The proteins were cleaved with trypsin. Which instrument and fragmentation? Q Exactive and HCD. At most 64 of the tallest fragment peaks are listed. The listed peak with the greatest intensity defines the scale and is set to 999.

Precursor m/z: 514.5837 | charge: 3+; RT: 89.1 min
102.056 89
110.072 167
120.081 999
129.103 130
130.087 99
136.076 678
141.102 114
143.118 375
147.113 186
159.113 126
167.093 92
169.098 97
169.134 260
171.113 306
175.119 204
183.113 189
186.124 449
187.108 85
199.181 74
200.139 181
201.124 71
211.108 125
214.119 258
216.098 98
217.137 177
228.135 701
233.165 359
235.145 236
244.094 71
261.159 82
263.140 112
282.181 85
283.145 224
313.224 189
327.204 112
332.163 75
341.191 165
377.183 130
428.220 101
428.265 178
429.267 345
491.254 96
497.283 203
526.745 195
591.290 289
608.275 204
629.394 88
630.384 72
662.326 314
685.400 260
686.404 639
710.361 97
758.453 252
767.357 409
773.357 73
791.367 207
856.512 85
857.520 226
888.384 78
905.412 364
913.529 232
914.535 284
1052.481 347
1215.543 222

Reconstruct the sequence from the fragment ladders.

At charge 3+, a precursor m/z of 514.5837 gives a neutral mass of 1540.729 Da.

y fragments, read from the C-terminus, starting with one water and one proton (19.018):
y1 147.113: +128.095 = K
y2 341.191: +194.078 = H(+57.02)
y4 591.290: +250.099 = a gap (could be S + Y, in either order)
y5 662.326: +71.036 = A
y6 791.367: +129.041 = E
y7 905.412: +114.045 = N
y8 1052.481: +147.069 = F
y9 1215.543: +163.062 = Y
Beyond the last y ion, up to the whole peptide (MH+): 326.19 = unidentified residues

b series, N-terminal end first, starting from the mass of a proton (1.007):
b2 228.135: +227.128 = a gap (could be A + R, or L/I + N, or Q + V, in either order)
b3 327.204: +99.069 = V

So far the sequence reads {227.128}VYFNEA{250.099}H(+57.02)K, with masses in place of the unread parts.

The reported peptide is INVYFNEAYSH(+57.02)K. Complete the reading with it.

IN accounts for the 227.128 gap (calc. 227.127).
YS accounts for the 250.099 gap (calc. 250.095).
The peptide's calculated mass is 1540.731 Da.

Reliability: 90%
Peak annotations:
102.06 E immonium
110.07 H immonium
120.08 F immonium
129.10 y1-H2O
130.09 y1-NH3
136.08 Y immonium
147.11 y1
186.12 int. NV-CO
200.14 a2
211.11 b2-NH3
214.12 int. NV
216.10 int. NE-CO
228.14 b2
235.15 int. VY-CO
244.09 int. NE
263.14 int. VY
327.20 b3
341.19 y2
377.18 int. NVY
526.75 y8²⁺
591.29 y4
608.28 y9²⁺
662.33 y5
773.36 y6-H2O
791.37 y6
888.38 y7-NH3
905.41 y7
1052.48 y8
1215.54 y9